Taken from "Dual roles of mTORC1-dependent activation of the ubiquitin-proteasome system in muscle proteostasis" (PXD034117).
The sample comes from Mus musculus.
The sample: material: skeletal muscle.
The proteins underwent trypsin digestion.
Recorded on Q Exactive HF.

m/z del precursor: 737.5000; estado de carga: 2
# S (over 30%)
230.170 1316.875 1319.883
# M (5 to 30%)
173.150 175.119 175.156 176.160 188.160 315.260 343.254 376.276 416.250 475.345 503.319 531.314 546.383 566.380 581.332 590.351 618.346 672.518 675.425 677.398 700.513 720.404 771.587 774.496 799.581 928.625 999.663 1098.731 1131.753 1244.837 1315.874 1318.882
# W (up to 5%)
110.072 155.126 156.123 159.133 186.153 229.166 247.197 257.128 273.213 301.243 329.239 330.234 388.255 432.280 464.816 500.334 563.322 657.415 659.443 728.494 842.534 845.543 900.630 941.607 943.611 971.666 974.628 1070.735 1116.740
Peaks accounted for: y1 +K[TMT6plex] = 376.276 | y2 +V = 475.345 | y3 +A = 546.383 | y4 +E = 675.425 | y5 +V = 774.496 | y6 +K[TMT6plex] = 1131.753 | y6^2 = 566.380 | b1 +[TMT6plex]-L = 343.254 | b2 +K[TMT6plex] = 700.513 | b3 +V = 799.581 | b4 +E = 928.625 | b4^2 = 464.816 | b5 +A = 999.663 | b5^2 = 500.334 | b6 +V = 1098.731 | y4-18 = 657.415 | a1 = 315.260 | a2 = 672.518 | a3 = 771.587 | a4 = 900.630 | a5 = 971.666 | a6 = 1070.735 | precursor-18^2 = 728.494 | whole tag = 230.170
Top candidate: [TMT6plex]-LK[TMT6plex]VEAVK[TMT6plex]
Est. probability: 0.90
Modified residues: a TMT 6/10/11-plex tag on the N-terminus, a TMT 6/10/11-plex tag on K2 and a TMT 6/10/11-plex tag on K7
Elemental formula: C60[13C]12H127N12[15N]3O16
Calculated mass: 1472.9899 Da
Bonds covered: 6 of 6
Protein match: Titin (Ttn, A2ASS6)
Position in protein: 2708-2714
Species: Mus musculus
Neutral mass: 1472.985 Da
Order not fixed by the main ion series: none